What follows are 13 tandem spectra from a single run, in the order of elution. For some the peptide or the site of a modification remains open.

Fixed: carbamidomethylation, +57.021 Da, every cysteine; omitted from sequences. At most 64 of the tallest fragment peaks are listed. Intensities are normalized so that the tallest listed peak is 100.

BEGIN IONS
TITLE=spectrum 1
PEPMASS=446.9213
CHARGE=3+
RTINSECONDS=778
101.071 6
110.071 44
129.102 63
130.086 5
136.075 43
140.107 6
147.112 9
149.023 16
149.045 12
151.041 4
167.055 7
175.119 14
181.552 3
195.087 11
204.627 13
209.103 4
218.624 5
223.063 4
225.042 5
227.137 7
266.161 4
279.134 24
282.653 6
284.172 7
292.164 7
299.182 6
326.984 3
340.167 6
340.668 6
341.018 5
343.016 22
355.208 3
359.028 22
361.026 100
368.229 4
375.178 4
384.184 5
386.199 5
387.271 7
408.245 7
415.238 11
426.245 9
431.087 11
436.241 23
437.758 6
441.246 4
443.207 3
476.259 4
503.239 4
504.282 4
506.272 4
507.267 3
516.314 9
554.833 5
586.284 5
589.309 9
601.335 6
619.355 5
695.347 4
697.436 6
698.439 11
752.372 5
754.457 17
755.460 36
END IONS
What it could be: {"TERPPNKEIVR": 0.90}
Mods: none
Bond coverage: 6 of 10
Peak annotations: y1 (175.119), y3 (387.271), y4 (516.314), y9^2 (554.833), y10^2 (619.355), b6 (695.347), parent-NH3^3 (441.246)

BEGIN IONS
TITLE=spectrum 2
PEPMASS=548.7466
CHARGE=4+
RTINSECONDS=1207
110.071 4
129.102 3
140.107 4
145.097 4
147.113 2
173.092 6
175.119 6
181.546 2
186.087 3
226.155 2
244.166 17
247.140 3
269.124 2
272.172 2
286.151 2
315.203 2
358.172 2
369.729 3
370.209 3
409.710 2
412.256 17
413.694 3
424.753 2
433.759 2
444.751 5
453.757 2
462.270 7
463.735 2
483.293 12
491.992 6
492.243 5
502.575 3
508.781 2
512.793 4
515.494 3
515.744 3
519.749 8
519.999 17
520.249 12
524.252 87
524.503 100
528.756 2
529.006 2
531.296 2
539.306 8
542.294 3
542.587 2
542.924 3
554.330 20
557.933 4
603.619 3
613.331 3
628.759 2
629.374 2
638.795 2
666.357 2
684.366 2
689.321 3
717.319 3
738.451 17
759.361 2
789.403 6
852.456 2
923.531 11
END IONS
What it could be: unknown

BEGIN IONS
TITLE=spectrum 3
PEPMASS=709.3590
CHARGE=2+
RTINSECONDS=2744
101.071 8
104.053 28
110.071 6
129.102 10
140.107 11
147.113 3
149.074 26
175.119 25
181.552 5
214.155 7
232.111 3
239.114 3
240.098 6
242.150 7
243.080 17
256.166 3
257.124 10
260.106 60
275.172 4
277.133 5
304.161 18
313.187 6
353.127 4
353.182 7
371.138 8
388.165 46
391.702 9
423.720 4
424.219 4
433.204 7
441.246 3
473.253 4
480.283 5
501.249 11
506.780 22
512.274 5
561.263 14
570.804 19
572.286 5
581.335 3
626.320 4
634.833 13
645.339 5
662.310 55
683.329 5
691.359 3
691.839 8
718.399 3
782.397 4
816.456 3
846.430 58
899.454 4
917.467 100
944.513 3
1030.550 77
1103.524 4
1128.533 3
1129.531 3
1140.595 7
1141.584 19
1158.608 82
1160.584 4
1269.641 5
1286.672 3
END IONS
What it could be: not identified

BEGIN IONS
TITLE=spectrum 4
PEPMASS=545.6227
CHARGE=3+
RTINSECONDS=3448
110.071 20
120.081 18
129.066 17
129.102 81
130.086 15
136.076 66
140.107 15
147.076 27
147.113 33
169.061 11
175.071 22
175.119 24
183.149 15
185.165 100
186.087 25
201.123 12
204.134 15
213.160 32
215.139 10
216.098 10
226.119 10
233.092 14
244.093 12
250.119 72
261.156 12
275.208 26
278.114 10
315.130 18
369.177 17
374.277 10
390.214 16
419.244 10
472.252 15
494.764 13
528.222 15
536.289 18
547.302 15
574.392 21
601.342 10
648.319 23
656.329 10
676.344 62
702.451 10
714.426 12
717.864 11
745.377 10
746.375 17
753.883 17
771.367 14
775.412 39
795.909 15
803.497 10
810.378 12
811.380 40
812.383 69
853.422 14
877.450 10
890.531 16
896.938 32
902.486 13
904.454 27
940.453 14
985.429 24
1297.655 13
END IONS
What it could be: {"KPISTHTVDFTFNK": 0.90}
Mods: none
Bond coverage: 4 of 13
Peak annotations: y1 (147.113), y2 (261.156), y6 (771.367), y13^2 (753.883), y1-H2O (129.102), y1-NH3 (130.086), y3-H2O (390.214), y13-NH3^2 (745.377), imm. H (110.071), imm. F (120.081)
Apparently also in the isolation window: IVSSSDVGHDEYSTQSLVKK (4+, m/z 545.53): b2 (213.160), y2 (275.208), y3 (374.277), y5 (574.392), y6 (702.451), y7 (803.497), y8 (890.531), y11 (1297.655)

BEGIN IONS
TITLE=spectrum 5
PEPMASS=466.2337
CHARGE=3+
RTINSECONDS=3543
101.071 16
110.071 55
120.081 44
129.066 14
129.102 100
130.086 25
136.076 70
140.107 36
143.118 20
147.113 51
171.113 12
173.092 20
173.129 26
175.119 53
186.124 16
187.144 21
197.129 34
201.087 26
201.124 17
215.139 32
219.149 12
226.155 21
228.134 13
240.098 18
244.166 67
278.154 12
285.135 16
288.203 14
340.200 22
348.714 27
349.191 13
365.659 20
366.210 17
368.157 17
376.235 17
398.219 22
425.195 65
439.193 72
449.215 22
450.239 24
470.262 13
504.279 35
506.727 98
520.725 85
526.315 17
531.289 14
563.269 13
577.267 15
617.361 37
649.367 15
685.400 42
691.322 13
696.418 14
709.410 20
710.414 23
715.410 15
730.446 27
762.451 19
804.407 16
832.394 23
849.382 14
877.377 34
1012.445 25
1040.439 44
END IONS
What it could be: {"HFRECFYIPK": 0.99}
Mods: only the fixed ones
Bond coverage: 6 of 9
Peak annotations: y1 (147.113), y2 (244.166), b2 (285.135), b5^2 (365.659), b6 (877.377), b6^2 (439.193), b7 (1040.439), b7^2 (520.725), b8^2 (577.267), y1-H2O (129.102), y1-NH3 (130.086), y2-H2O (226.155), a6 (849.382), a7 (1012.445), imm. H (110.071), imm. F (120.081), imm. Y (136.076)
Apparently also in the isolation window: KLFHLGMS (2+, m/z 466.75): b4 (526.315), y6 (691.322), b6 (696.418), y7 (804.407)

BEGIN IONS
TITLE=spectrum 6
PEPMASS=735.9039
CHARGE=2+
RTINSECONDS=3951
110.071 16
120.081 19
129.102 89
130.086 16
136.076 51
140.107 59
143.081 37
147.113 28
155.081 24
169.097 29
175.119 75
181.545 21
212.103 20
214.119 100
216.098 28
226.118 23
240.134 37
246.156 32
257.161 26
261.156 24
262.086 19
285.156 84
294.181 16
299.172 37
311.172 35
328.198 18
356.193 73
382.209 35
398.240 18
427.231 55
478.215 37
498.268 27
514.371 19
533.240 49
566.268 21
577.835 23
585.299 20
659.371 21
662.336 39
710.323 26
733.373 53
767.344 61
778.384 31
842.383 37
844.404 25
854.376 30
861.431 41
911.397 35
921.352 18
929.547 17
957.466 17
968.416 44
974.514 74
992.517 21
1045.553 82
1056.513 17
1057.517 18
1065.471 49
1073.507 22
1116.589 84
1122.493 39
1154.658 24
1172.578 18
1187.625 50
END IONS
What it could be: unassigned

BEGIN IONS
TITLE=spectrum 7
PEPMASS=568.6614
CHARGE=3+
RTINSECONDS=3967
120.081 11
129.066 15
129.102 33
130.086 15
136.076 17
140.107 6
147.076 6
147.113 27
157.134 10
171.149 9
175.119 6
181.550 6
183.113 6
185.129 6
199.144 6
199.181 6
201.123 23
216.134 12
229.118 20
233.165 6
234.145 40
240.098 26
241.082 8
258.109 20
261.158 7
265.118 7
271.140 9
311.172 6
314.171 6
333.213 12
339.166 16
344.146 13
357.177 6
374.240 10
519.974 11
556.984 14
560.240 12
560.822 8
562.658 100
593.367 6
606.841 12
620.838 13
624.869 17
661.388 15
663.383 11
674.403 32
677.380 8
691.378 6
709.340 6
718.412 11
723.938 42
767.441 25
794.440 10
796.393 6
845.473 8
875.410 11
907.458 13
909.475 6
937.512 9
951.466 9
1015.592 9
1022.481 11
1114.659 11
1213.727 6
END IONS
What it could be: {"EQVVKREELFIVSK": 0.99}
Mods: none
Bond coverage: 8 of 13
Peak annotations: y1 (147.113), y2 (234.145), y3 (333.213), y5 (593.367), y9^2 (560.822), y10^2 (624.869), y11^2 (674.403), y12^2 (723.938), b2 (258.109), b3 (357.177), y1-H2O (129.102), y1-NH3 (130.086), y2-H2O (216.134), b2-H2O (240.098), b2-NH3 (241.082), b3-H2O (339.166), b10-H2O^2 (620.838), b11-H2O^2 (677.380), parent-H2O^3 (562.658), int VV-CO (171.149), int VV (199.144), int LF-CO (233.165), int LF (261.158), imm. F (120.081)

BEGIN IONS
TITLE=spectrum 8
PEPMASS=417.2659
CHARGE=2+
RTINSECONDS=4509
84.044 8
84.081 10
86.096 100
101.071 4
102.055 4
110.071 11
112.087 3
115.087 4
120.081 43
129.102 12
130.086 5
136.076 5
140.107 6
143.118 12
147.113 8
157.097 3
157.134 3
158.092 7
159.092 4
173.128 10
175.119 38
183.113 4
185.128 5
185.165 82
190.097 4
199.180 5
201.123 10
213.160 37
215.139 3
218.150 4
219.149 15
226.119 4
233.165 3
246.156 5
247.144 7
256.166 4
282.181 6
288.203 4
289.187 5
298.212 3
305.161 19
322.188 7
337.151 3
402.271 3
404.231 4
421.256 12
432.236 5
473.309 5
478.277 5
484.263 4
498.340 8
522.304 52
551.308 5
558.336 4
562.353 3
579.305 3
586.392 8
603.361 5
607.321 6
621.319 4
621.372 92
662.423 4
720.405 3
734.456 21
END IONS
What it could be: {"VLVTVFR": 0.95}
Mods: none
Bond coverage: 6 of 6
Peak annotations: y1 (175.119), y2 (322.188), y3 (421.256), y4 (522.304), y5 (621.372), y6 (734.456), b2 (213.160), y1-NH3 (158.092), y2-NH3 (305.161), y3-NH3 (404.231), y5-H2O (603.361), a2 (185.165), int VT-CO (173.128), int VT-H2O (183.113), int VT (201.123), imm. L/I (86.096), imm. R-NH3 (112.087), imm. F (120.081)
Apparently also in the isolation window: VFLALAAK (2+, m/z 416.77): y1 (147.113), y2 (218.150), b2 (247.144), y3 (289.187), y4 (402.271), y5 (473.309), y6 (586.392)

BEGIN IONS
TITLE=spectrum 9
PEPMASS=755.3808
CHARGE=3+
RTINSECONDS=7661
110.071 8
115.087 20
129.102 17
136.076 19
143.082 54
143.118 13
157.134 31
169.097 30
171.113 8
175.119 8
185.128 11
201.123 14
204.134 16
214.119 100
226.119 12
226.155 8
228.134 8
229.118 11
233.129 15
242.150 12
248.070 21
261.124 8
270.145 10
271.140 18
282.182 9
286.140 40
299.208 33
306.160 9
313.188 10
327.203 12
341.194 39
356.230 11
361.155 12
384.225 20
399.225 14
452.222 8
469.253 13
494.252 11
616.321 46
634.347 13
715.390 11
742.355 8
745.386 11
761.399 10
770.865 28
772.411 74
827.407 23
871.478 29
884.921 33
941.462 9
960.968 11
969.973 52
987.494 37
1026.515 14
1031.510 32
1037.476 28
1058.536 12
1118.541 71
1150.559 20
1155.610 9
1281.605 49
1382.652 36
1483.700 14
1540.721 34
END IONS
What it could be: no peptide assigned

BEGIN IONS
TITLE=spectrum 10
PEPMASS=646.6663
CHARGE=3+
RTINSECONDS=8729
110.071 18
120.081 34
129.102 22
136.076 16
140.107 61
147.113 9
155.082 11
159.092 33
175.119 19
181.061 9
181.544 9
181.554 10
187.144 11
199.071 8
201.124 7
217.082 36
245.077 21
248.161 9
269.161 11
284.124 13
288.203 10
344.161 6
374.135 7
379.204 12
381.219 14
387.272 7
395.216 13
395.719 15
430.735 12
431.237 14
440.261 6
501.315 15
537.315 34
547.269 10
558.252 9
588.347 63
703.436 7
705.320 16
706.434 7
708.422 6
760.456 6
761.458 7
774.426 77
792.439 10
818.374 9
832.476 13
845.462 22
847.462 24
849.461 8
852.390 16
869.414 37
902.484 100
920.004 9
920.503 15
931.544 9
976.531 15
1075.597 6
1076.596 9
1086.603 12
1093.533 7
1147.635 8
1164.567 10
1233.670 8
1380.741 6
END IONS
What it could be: not identified

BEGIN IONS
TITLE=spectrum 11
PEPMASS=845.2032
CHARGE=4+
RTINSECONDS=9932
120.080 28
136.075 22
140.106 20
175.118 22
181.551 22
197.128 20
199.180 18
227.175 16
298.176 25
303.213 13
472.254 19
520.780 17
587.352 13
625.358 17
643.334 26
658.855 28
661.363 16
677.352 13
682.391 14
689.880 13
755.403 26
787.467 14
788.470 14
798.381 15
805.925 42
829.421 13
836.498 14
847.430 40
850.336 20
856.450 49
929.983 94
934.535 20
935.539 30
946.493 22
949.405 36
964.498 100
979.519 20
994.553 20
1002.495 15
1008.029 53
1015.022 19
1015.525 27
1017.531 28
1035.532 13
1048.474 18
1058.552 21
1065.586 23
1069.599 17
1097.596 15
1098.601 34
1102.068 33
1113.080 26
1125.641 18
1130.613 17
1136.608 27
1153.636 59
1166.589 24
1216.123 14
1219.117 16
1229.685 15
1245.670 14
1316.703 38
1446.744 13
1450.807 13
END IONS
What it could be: {"QGLYDRLPPLPVTPGMEGAGVVIAVGEGVSDRK": 0.90}
Mods: none
Bond coverage: 12 of 32
Peak annotations: y2 (303.213), y6 (661.363), y8 (847.430), y9 (946.493), y10 (1017.531), y11 (1130.613), y12 (1229.685), y20^2 (964.498), y20^3 (643.334), y21^2 (1015.022), y23^2 (1113.080), b8^2 (472.254), b9^2 (520.780), b10 (1153.636), b13 (1450.807), b7-NH3 (829.421), b10-NH3 (1136.608), a10 (1125.641), int PVT (298.176), imm. Y (136.075), y21^2 isotope (1015.525)

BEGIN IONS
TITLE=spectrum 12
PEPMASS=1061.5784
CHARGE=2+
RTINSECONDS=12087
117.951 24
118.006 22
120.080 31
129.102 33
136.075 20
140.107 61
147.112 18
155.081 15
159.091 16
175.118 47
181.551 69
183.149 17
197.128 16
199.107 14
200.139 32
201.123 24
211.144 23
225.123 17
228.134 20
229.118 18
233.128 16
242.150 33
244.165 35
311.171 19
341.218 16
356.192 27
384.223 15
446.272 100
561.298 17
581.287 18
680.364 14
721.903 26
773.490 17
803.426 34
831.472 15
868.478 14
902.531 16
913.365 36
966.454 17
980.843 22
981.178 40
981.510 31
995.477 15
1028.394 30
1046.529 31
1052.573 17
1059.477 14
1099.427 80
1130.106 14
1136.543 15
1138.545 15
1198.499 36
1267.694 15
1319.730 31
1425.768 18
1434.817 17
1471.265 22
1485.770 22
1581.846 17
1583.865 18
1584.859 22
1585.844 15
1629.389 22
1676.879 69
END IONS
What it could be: no confident match

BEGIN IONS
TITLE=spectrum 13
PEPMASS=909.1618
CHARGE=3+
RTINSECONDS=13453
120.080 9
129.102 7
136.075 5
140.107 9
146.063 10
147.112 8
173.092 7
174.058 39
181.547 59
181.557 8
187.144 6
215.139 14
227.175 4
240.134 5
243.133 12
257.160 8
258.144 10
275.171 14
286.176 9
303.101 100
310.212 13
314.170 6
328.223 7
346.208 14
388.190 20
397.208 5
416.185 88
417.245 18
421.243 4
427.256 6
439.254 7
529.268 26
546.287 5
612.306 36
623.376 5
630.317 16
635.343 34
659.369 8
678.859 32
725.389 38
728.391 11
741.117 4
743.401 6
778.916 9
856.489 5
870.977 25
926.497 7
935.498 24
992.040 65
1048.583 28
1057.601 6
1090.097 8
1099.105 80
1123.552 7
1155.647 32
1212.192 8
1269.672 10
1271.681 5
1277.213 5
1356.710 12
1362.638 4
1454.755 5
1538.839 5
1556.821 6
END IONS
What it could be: {"VNSDLVTNGLINKPQSLESRERQK": 0.60}
Peak annotations: y1 (147.112), y2 (275.171), y19^2 (1099.105), y20^2 (1155.647), y1-H2O (129.102), y2-H2O (257.160), y2-NH3 (258.144), y19-H2O^2 (1090.097)

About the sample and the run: Organisms in this study: Escherichia coli and Homo sapiens. Sample details: strain: A549; material: cells; treatment: no fixation; dose: 1 mM labeling reagent; time: 30 min labeling; medium: Ham's F-12K with 10% FBS. Digestion protease: trypsin. These are HCD spectra acquired on Orbitrap Eclipse.